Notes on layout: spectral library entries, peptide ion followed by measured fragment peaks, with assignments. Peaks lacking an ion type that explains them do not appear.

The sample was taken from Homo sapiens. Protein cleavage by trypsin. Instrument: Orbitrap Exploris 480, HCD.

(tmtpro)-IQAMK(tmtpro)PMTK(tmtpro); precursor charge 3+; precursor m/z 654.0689
305.215 | 86 (tag ion)
390.304 | 24 (a1+)
418.299 | 46 (b1+)
451.320 | 88 (y1+)
546.358 | 28 (b2+)
552.368 | 20 (y2+)
590.873 | 15 (b5++)
617.395 | 30 (b3+)
748.436 | 23 (b4+)
780.462 | 100 (y4+)
ID confidence: confident, 99%

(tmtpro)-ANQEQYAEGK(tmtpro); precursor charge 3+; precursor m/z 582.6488
136.076 | 100 (Imm-Y)
173.092 | 7 (int(AE-CO))
201.087 | 7 (int(AE))
226.164 | 6 (y1++)
240.098 | 12 (int(QE-H2O))
258.108 | 8 (int(QE))
305.214 | 20 (tag ion)
348.257 | 6 (a1+)
376.251 | 46 (b1+)
451.320 | 16 (y1+)
490.294 | 48 (b2+)
508.342 | 64 (y2+)
590.358 | 9 (a3+)
601.326 | 6 (b3-NH3+)
618.353 | 55 (b3+)
637.384 | 39 (y3+)
708.421 | 26 (y4+)
719.401 | 11 (a4+)
747.396 | 48 (b4+)
847.458 | 7 (a5+)
871.485 | 8 (y5+)
875.454 | 37 (b5+)
ID confidence: confident, 99%